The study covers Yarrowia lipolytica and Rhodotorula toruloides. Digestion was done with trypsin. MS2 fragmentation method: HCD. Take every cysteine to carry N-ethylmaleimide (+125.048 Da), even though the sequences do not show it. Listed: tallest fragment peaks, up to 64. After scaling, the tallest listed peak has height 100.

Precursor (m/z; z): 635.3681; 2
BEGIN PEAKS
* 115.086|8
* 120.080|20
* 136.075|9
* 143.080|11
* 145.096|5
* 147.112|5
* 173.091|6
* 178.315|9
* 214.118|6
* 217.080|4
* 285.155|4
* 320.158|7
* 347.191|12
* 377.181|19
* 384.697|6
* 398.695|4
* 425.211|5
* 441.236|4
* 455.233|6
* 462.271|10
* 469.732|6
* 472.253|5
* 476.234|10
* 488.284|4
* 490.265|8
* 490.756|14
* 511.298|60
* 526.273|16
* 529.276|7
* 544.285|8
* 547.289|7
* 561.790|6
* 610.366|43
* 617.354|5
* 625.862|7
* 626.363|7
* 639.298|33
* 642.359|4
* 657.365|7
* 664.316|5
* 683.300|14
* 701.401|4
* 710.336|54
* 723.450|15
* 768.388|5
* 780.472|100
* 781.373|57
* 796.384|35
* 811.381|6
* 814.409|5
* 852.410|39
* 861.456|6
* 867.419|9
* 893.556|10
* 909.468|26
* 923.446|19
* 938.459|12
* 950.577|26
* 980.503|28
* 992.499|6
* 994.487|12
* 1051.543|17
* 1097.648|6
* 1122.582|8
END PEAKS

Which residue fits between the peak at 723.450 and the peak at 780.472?
gap=57.022; residue=glycine (G); residue mass=57.021

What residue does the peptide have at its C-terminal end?
Arginine (R).

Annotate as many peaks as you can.
511.30 = y5, 610.37 = y6 +V, 723.45 = y7 +I, 780.47 = y8 +G, 893.56 = y9 +I, 950.58 = y10 +G, 1097.65 = y11 +F, 173.09 = b2 +TA, 320.16 = b3 +F, 377.18 = b4 +G, 490.27 = b5 +I, 547.29 = b6 +G, 472.25 = b5-H2O, 529.28 = b6-H2O, 642.36 = b7-H2O, 145.10 = a2, 462.27 = a5, 626.36 = p-H2O++, 120.08 = imm(F)

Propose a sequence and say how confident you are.
- TAFGIGIVPPAAR (prob. 99%)